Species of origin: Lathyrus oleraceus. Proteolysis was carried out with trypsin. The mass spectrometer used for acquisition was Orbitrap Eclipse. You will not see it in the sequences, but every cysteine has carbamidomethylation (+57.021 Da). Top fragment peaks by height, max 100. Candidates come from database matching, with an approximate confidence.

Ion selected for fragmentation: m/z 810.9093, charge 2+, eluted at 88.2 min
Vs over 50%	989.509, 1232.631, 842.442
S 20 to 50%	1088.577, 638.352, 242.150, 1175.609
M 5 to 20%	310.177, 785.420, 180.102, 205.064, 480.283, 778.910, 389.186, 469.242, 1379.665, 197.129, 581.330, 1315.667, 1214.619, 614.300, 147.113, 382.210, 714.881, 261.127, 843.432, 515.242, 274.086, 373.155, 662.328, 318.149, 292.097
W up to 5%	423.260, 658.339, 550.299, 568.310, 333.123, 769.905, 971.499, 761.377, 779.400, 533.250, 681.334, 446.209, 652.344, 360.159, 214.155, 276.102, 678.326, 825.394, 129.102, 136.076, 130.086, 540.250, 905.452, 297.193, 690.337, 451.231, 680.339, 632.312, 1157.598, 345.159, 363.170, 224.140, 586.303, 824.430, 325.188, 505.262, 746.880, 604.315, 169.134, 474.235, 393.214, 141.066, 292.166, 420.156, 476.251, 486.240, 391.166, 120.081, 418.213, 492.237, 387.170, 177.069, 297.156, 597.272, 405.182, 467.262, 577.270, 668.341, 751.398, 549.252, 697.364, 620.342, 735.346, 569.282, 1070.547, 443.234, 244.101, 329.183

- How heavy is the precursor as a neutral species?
  A neutral mass of 1619.804 Da follows from (m/z − 1.00728) × 2.

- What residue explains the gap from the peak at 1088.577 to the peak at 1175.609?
  The match is serine (S): gap 87.032, residue mass 87.032.

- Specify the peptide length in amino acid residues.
  Its length is 16 residues.

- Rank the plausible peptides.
  * GALM[Oxidation]GSVFGFGTGLYK: 99%

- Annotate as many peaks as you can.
  immonium F: 120.08
y1-H2O+: 129.10
y1-NH3+: 130.09
immonium Y: 136.08
y1+: 147.11
int. M[Oxidation]G-CO: 177.07
int. M[Oxidation]G: 205.06
a3+: 214.16
b3-H2O+: 224.14
b3+: 242.15
int. LM[Oxidation]: 261.13
int. M[Oxidation]GS-H2O: 274.09
int. M[Oxidation]GS: 292.10
y2-H2O+: 292.17
y2+: 310.18
int. LM[Oxidation]G: 318.15
b4-CH4SO+: 325.19
int. GTGL: 329.18
int. GFGT: 363.17
b5-CH4SO+: 382.21
b4+: 389.19
int. M[Oxidation]GSV: 391.17
int. LM[Oxidation]GS: 405.18
a5+: 418.21
y3+: 423.26
b5+: 446.21
int. VFGF: 451.23
b6-CH4SO+: 469.24
y4+: 480.28
b7-CH4SO+: 568.31
y5+: 581.33
a7+: 604.32
b7-H2O+: 614.30
y6-H2O+: 620.34
b7+: 632.31
y6+: 638.35
y13-CH4SO++: 658.34
y13-H2O++: 681.33
y13++: 690.34
y14-CH4SO++: 714.88
y14++: 746.88
prec-CH4SO++: 778.91
y7+: 785.42
y8-H2O+: 824.43
y8+: 842.44
y9-H2O+: 971.50
y9+: 989.51
y10+: 1088.58
y11-H2O+: 1157.60
y11+: 1175.61
y12-H2O+: 1214.62
y12+: 1232.63
y13-CH4SO+: 1315.67
y13+: 1379.67

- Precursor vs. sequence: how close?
  Using the theoretical m/z of 810.9082, one obtains an error of +1.4 ppm.

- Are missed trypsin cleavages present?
  No.

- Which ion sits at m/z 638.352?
  m/z: 638.352 | Ion: y6+ | Description: the last 6 residues (GTGLYK), charge 1+

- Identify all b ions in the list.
  b3, b4, b5 and b7.